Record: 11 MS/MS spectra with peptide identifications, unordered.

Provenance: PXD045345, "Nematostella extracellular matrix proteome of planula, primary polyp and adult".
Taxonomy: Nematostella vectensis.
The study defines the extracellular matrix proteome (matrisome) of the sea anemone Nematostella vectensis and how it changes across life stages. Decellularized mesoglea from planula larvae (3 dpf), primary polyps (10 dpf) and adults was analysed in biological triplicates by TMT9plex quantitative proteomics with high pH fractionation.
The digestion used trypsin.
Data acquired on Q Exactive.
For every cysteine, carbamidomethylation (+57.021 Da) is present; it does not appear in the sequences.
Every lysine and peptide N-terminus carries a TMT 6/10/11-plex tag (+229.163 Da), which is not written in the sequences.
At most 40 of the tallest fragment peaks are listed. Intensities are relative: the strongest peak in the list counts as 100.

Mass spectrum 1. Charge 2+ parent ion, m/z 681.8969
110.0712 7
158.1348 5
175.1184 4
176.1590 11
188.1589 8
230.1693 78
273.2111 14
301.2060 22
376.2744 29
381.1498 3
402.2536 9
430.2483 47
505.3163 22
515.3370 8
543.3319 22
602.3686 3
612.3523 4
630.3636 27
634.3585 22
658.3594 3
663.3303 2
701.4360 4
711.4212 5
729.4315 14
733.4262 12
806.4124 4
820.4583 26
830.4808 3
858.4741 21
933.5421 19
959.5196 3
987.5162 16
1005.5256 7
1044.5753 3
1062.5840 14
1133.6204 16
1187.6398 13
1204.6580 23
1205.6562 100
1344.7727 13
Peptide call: AELSVEEK, probability 99%
Species: Nematostella vectensis
Marked peaks:
110.0712 7 unknown
158.1348 5 unknown
175.1184 4 unknown
176.1590 11 unknown
188.1589 8 unknown
230.1693 78 intact tag
273.2111 14 a1+
301.2060 22 b1+
376.2744 29 y1+
381.1498 3 unknown
402.2536 9 a2+
430.2483 47 b2+
505.3163 22 y2+
515.3370 8 a3+
543.3319 22 b3+
602.3686 3 a4+
612.3523 4 b4-H2O+
630.3636 27 b4+
634.3585 22 y3+
658.3594 3 unknown
663.3303 2 unknown
701.4360 4 a5+
711.4212 5 b5-H2O+
729.4315 14 b5+
733.4262 12 y4+
806.4124 4 unknown
820.4583 26 y5+
830.4808 3 a6+
858.4741 21 b6+
933.5421 19 y6+
959.5196 3 a7+
987.5162 16 b7+
1005.5256 7 unknown
1044.5753 3 y7-H2O+
1062.5840 14 y7+
1133.6204 16 unknown
1187.6398 13 unknown
1204.6580 23 unknown
1205.6562 100 unknown
1344.7727 13 unknown

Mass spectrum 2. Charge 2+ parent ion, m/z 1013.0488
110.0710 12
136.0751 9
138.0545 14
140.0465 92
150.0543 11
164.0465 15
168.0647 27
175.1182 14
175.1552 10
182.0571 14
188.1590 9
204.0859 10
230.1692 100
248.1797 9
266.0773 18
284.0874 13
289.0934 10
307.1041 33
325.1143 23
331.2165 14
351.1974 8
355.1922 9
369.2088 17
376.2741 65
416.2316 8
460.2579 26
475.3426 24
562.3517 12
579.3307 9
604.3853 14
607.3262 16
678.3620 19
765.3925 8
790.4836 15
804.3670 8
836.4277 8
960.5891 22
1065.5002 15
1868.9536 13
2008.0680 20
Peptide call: TEFASANDGISVEVK, probability 99%
Species: Nematostella vectensis
Marked peaks:
110.0710 12 unknown
136.0751 9 unknown
138.0545 14 unknown
140.0465 92 unknown
150.0543 11 unknown
164.0465 15 unknown
168.0647 27 unknown
175.1182 14 unknown
175.1552 10 unknown
182.0571 14 unknown
188.1590 9 unknown
204.0859 10 unknown
230.1692 100 intact tag
248.1797 9 unknown
266.0773 18 unknown
284.0874 13 unknown
289.0934 10 unknown
307.1041 33 unknown
325.1143 23 unknown
331.2165 14 b1+
351.1974 8 unknown
355.1922 9 unknown
369.2088 17 unknown
376.2741 65 y1+
416.2316 8 unknown
460.2579 26 b2+
475.3426 24 y2+
562.3517 12 unknown
579.3307 9 a3+
604.3853 14 y3+
607.3262 16 b3+
678.3620 19 b4+
765.3925 8 b5+
790.4836 15 y5+
804.3670 8 unknown
836.4277 8 b6+
960.5891 22 y7+
1065.5002 15 b8+
1868.9536 13 unknown
2008.0680 20 unknown

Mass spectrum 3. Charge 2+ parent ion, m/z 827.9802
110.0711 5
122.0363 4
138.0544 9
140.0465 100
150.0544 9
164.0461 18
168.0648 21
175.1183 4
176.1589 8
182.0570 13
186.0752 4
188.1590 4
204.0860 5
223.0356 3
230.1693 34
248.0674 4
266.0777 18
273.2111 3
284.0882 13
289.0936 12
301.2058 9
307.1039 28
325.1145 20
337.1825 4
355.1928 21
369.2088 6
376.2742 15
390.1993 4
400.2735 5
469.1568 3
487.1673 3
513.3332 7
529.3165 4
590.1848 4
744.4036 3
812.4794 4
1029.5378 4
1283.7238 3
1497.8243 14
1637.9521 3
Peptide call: AVEQSVGELHK, probability 90%
Species: Nematostella vectensis
Marked peaks:
110.0711 5 imm H
122.0363 4 unknown
138.0544 9 unknown
140.0465 100 unknown
150.0544 9 unknown
164.0461 18 unknown
168.0648 21 unknown
175.1183 4 unknown
176.1589 8 unknown
182.0570 13 unknown
186.0752 4 unknown
188.1590 4 unknown
204.0860 5 unknown
223.0356 3 unknown
230.1693 34 intact tag
248.0674 4 unknown
266.0777 18 unknown
273.2111 3 a1+
284.0882 13 unknown
289.0936 12 unknown
301.2058 9 b1+
307.1039 28 unknown
325.1145 20 unknown
337.1825 4 unknown
355.1928 21 unknown
369.2088 6 unknown
376.2742 15 y1+
390.1993 4 unknown
400.2735 5 b2+
469.1568 3 unknown
487.1673 3 unknown
513.3332 7 y2+
529.3165 4 b3+
590.1848 4 unknown
744.4036 3 b5+
812.4794 4 y5+
1029.5378 4 b8+
1283.7238 3 unknown
1497.8243 14 unknown
1637.9521 3 unknown

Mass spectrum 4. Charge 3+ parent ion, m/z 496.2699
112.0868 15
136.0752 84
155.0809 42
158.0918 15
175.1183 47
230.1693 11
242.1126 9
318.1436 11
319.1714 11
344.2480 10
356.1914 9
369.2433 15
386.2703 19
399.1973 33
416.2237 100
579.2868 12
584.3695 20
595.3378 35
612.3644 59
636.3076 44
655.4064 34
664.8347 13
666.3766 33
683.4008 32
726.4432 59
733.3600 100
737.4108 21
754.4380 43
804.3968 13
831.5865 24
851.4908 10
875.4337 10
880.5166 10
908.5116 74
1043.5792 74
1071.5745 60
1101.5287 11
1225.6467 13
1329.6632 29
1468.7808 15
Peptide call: RPEAAPGYPGSR, probability 99%
Species: Nematostella vectensis
Marked peaks:
112.0868 15 imm R-NH3
136.0752 84 imm Y
155.0809 42 internal-PG
158.0918 15 y1-NH3+
175.1183 47 y1+
230.1693 11 intact tag
242.1126 9 internal-PGS
318.1436 11 internal-PGY
319.1714 11 y3+
344.2480 10 unknown
356.1914 9 unknown
369.2433 15 unknown
386.2703 19 b1+
399.1973 33 y4-NH3+
416.2237 100 y4+
579.2868 12 y5+
584.3695 20 a3+
595.3378 35 b3-NH3+
612.3644 59 b3+
636.3076 44 y6+
655.4064 34 a4+
664.8347 13 unknown
666.3766 33 b4-NH3+
683.4008 32 b4+
726.4432 59 a5+
733.3600 100 y7+
737.4108 21 b5-NH3+
754.4380 43 b5+
804.3968 13 y8+
831.5865 24 unknown
851.4908 10 b6+
875.4337 10 y9+
880.5166 10 a7+
908.5116 74 b7+
1043.5792 74 a8+
1071.5745 60 b8+
1101.5287 11 y11+
1225.6467 13 b10+
1329.6632 29 unknown
1468.7808 15 unknown

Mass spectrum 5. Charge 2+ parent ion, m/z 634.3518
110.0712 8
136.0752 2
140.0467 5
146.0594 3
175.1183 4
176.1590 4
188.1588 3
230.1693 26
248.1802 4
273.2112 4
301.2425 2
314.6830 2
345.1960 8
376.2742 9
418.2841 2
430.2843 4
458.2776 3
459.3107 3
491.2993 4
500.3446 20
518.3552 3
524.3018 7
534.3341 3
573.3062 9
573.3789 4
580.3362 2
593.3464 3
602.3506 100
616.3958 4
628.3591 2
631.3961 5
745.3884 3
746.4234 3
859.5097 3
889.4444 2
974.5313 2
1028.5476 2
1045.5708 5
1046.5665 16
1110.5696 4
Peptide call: DIDTAM[Oxidation]K, probability 90%
Species: Nematostella vectensis
Marked peaks:
110.0712 8 unknown
136.0752 2 unknown
140.0467 5 unknown
146.0594 3 unknown
175.1183 4 unknown
176.1590 4 unknown
188.1588 3 unknown
230.1693 26 intact tag
248.1802 4 unknown
273.2112 4 unknown
301.2425 2 unknown
314.6830 2 unknown
345.1960 8 b1+
376.2742 9 y1+
418.2841 2 unknown
430.2843 4 a2+
458.2776 3 b2+
459.3107 3 y2-CH4SO+
491.2993 4 unknown
500.3446 20 unknown
518.3552 3 unknown
524.3018 7 unknown
534.3341 3 unknown
573.3062 9 b3+
573.3789 4 unknown
580.3362 2 unknown
593.3464 3 unknown
602.3506 100 precursor-CH4SO++
616.3958 4 unknown
628.3591 2 unknown
631.3961 5 y4-CH4SO+
745.3884 3 b5+
746.4234 3 y5-CH4SO+
859.5097 3 y6-CH4SO+
889.4444 2 unknown
974.5313 2 unknown
1028.5476 2 unknown
1045.5708 5 unknown
1046.5665 16 unknown
1110.5696 4 unknown

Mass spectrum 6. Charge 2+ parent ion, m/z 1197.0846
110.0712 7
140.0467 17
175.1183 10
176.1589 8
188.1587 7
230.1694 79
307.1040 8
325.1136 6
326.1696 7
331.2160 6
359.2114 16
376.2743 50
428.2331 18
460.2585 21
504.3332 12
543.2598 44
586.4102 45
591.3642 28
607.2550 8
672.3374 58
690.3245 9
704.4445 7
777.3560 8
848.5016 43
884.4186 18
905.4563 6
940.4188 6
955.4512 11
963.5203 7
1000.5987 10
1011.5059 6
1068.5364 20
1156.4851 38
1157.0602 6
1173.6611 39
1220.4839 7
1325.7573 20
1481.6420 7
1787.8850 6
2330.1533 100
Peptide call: M[Oxidation]DDFSYTDPIDGSISQK, probability 99%
Species: Nematostella vectensis
Marked peaks:
110.0712 7 unknown
140.0467 17 unknown
175.1183 10 unknown
176.1589 8 unknown
188.1587 7 unknown
230.1694 79 intact tag
307.1040 8 unknown
325.1136 6 unknown
326.1696 7 internal-DPI
331.2160 6 unknown
359.2114 16 unknown
376.2743 50 y1+
428.2331 18 b2-CH4SO+
460.2585 21 unknown
504.3332 12 y2+
543.2598 44 b3-CH4SO+
586.4102 45 unknown
591.3642 28 y3+
607.2550 8 b3+
672.3374 58 unknown
690.3245 9 b4-CH4SO+
704.4445 7 y4+
777.3560 8 b5-CH4SO+
848.5016 43 y6+
884.4186 18 unknown
905.4563 6 unknown
940.4188 6 b6-CH4SO+
955.4512 11 unknown
963.5203 7 y7+
1000.5987 10 unknown
1011.5059 6 unknown
1068.5364 20 unknown
1156.4851 38 unknown
1157.0602 6 unknown
1173.6611 39 y9+
1220.4839 7 b8+
1325.7573 20 unknown
1481.6420 7 unknown
1787.8850 6 unknown
2330.1533 100 unknown

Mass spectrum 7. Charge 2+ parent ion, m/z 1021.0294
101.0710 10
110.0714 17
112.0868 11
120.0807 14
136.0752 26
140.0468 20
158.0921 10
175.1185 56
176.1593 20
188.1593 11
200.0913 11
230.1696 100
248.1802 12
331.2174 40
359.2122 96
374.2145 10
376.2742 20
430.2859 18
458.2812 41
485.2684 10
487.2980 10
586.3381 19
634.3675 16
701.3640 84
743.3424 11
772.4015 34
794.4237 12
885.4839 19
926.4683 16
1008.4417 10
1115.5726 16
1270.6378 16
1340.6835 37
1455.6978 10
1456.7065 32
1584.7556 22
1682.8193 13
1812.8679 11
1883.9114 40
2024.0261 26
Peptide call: EVQDALTEYEFLQAR, probability 99%
Species: Nematostella vectensis
Marked peaks:
101.0710 10 imm Q
110.0714 17 unknown
112.0868 11 imm R-NH3
120.0807 14 imm F
136.0752 26 imm Y
140.0468 20 unknown
158.0921 10 y1-NH3+
175.1185 56 y1+
176.1593 20 unknown
188.1593 11 unknown
200.0913 11 unknown
230.1696 100 intact tag
248.1802 12 unknown
331.2174 40 a1+
359.2122 96 b1+
374.2145 10 y3+
376.2742 20 unknown
430.2859 18 a2+
458.2812 41 b2+
485.2684 10 unknown
487.2980 10 y4+
586.3381 19 b3+
634.3675 16 y5+
701.3640 84 b4+
743.3424 11 unknown
772.4015 34 b5+
794.4237 12 unknown
885.4839 19 b6+
926.4683 16 y7+
1008.4417 10 unknown
1115.5726 16 b8+
1270.6378 16 unknown
1340.6835 37 y11+
1455.6978 10 y12+
1456.7065 32 unknown
1584.7556 22 unknown
1682.8193 13 y14+
1812.8679 11 unknown
1883.9114 40 unknown
2024.0261 26 unknown

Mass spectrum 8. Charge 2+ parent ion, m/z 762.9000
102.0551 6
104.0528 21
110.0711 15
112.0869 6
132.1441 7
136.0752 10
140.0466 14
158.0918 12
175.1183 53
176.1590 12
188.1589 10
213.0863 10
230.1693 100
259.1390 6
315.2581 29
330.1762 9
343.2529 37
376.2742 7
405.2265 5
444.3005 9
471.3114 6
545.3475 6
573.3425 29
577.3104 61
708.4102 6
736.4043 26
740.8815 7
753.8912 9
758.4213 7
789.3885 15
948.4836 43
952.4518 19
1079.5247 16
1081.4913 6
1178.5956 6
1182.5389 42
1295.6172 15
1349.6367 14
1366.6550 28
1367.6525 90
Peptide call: ITEYPDMVATR, probability 99%
Species: Nematostella vectensis
Marked peaks:
102.0551 6 imm E
104.0528 21 imm M
110.0711 15 unknown
112.0869 6 imm R-NH3
132.1441 7 unknown
136.0752 10 imm Y
140.0466 14 unknown
158.0918 12 y1-NH3+
175.1183 53 y1+
176.1590 12 unknown
188.1589 10 unknown
213.0863 10 internal-PD
230.1693 100 intact tag
259.1390 6 y2-NH3+
315.2581 29 a1+
330.1762 9 y3-NH3+
343.2529 37 b1+
376.2742 7 unknown
405.2265 5 unknown
444.3005 9 b2+
471.3114 6 unknown
545.3475 6 a3+
573.3425 29 b3+
577.3104 61 y5+
708.4102 6 a4+
736.4043 26 b4+
740.8815 7 unknown
753.8912 9 precursor-H2O++
758.4213 7 unknown
789.3885 15 y7+
948.4836 43 b6+
952.4518 19 y8+
1079.5247 16 b7+
1081.4913 6 y9+
1178.5956 6 b8+
1182.5389 42 y10+
1295.6172 15 unknown
1349.6367 14 unknown
1366.6550 28 unknown
1367.6525 90 unknown

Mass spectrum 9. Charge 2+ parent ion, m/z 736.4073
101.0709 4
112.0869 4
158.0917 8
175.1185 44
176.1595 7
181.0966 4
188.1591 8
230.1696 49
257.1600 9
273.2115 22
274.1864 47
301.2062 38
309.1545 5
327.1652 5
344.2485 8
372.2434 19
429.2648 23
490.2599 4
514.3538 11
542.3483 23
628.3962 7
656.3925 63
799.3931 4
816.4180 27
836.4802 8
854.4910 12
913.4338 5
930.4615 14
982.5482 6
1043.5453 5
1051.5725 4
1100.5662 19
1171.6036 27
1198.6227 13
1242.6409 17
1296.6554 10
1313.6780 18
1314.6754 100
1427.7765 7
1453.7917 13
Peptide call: AAGLNPTQSEVR, probability 99%
Species: Nematostella vectensis
Marked peaks:
101.0709 4 imm Q
112.0869 4 imm R-NH3
158.0917 8 y1-NH3+
175.1185 44 y1+
176.1595 7 unknown
181.0966 4 unknown
188.1591 8 unknown
230.1696 49 intact tag
257.1600 9 y2-NH3+
273.2115 22 a1+
274.1864 47 y2+
301.2062 38 b1+
309.1545 5 internal-PTQ-H2O
327.1652 5 internal-PTQ
344.2485 8 a2+
372.2434 19 b2+
429.2648 23 b3+
490.2599 4 y4+
514.3538 11 a4+
542.3483 23 b4+
628.3962 7 a5+
656.3925 63 b5+
799.3931 4 y7-NH3+
816.4180 27 y7+
836.4802 8 b7-H2O+
854.4910 12 b7+
913.4338 5 y8-NH3+
930.4615 14 y8+
982.5482 6 b8+
1043.5453 5 y9+
1051.5725 4 b9-H2O+
1100.5662 19 y10+
1171.6036 27 y11+
1198.6227 13 b10+
1242.6409 17 unknown
1296.6554 10 unknown
1313.6780 18 unknown
1314.6754 100 unknown
1427.7765 7 unknown
1453.7917 13 unknown

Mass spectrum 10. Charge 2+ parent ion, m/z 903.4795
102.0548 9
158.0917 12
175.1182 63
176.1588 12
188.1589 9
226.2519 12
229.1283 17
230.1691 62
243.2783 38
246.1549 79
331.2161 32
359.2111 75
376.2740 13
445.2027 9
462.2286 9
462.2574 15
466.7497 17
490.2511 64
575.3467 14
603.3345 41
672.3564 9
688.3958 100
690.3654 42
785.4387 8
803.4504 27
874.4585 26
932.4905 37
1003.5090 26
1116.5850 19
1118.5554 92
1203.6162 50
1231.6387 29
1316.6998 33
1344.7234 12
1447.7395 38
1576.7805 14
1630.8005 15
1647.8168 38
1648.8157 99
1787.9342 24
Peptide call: EMLSLEADLLSEAR, probability 99%
Species: Nematostella vectensis
Marked peaks:
102.0548 9 imm E
158.0917 12 y1-NH3+
175.1182 63 y1+
176.1588 12 unknown
188.1589 9 unknown
226.2519 12 unknown
229.1283 17 y2-NH3+
230.1691 62 intact tag
243.2783 38 unknown
246.1549 79 y2+
331.2161 32 a1+
359.2111 75 b1+
376.2740 13 unknown
445.2027 9 y4-NH3+
462.2286 9 y4+
462.2574 15 a2+
466.7497 17 unknown
490.2511 64 b2+
575.3467 14 unknown
603.3345 41 b3+
672.3564 9 b4-H2O+
688.3958 100 y6+
690.3654 42 b4+
785.4387 8 b5-H2O+
803.4504 27 b5+
874.4585 26 y8+
932.4905 37 b6+
1003.5090 26 y9+
1116.5850 19 y10+
1118.5554 92 b8+
1203.6162 50 y11+
1231.6387 29 b9+
1316.6998 33 y12+
1344.7234 12 b10+
1447.7395 38 y13+
1576.7805 14 unknown
1630.8005 15 unknown
1647.8168 38 unknown
1648.8157 99 unknown
1787.9342 24 unknown

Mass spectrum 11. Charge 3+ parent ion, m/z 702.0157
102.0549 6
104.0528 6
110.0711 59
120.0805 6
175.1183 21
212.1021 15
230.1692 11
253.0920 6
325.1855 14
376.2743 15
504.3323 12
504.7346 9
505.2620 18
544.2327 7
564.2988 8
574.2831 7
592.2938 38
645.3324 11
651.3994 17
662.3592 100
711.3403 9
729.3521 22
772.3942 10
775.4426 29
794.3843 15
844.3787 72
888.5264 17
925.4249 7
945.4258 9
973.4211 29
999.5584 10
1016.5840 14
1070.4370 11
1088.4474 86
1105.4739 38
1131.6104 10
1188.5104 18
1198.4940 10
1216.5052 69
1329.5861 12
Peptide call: SGMSHDEDQLIPNLYR, probability 99%
Species: Nematostella vectensis
Marked peaks:
102.0549 6 imm E
104.0528 6 imm M
110.0711 59 imm H
120.0805 6 unknown
175.1183 21 y1+
212.1021 15 internal-PN
230.1692 11 intact tag
253.0920 6 internal-HD
325.1855 14 internal-IPN
376.2743 15 unknown
504.3323 12 unknown
504.7346 9 unknown
505.2620 18 b3+
544.2327 7 unknown
564.2988 8 a4+
574.2831 7 b4-H2O+
592.2938 38 b4+
645.3324 11 y5-NH3+
651.3994 17 unknown
662.3592 100 y5+
711.3403 9 b5-H2O+
729.3521 22 b5+
772.3942 10 unknown
775.4426 29 y6+
794.3843 15 unknown
844.3787 72 b6+
888.5264 17 y7+
925.4249 7 unknown
945.4258 9 a7+
973.4211 29 b7+
999.5584 10 y8-NH3+
1016.5840 14 y8+
1070.4370 11 b8-H2O+
1088.4474 86 b8+
1105.4739 38 unknown
1131.6104 10 y9+
1188.5104 18 a9+
1198.4940 10 b9-H2O+
1216.5052 69 b9+
1329.5861 12 b10+